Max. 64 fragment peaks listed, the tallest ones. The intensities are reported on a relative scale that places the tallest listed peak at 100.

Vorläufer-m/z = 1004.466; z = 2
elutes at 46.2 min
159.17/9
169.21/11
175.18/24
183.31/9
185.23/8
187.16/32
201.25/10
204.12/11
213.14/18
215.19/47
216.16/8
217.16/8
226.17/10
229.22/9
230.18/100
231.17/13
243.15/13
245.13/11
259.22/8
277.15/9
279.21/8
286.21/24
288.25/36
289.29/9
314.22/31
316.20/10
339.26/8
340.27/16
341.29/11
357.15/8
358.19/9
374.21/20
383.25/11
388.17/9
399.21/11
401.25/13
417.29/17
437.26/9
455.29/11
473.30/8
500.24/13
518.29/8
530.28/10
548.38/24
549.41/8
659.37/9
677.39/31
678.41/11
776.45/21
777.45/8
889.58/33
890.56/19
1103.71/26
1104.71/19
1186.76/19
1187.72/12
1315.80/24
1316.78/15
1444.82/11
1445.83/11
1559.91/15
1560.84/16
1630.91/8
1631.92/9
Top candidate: VDVADEEM[+15.9949]VDLVEMELR, 99%
Chemical formula: C83H138N20O33S2
Calculated mass: 2006.9177 Da
Intensity explained: 44%
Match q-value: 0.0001
Protein: Elongation factor Tu (408328, A0A7M7R6B3)
Location: 188-204
Neutral mass: 2006.917 Da
Fragment matches: 175.18 y1, 187.16 a2, 215.19 b2, 286.21 a3, 288.25 y2, 314.22 b3, 399.21 y3-H2O, 417.29 y3, 500.24 b5, 530.28 y4-H2O, 548.38 y4, 549.41 y4 isotope, 659.37 y5-H2O, 677.39 y5, 678.41 y5 isotope, 776.45 y6, 777.45 y6 isotope, 889.58 y7, 890.56 y7 isotope, 1103.71 y9, 1104.71 y9 isotope

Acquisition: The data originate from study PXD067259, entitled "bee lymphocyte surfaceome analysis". The sample is from Apis mellifera. Sample details: material: hemocytes; extract: cell-surface tryptic shaving peptides. Proteins were proteolysed with trypsin. Run on Orbitrap Exploris 240, fragmented with HCD. Expect fragment mass errors of up to 0.5 m/z.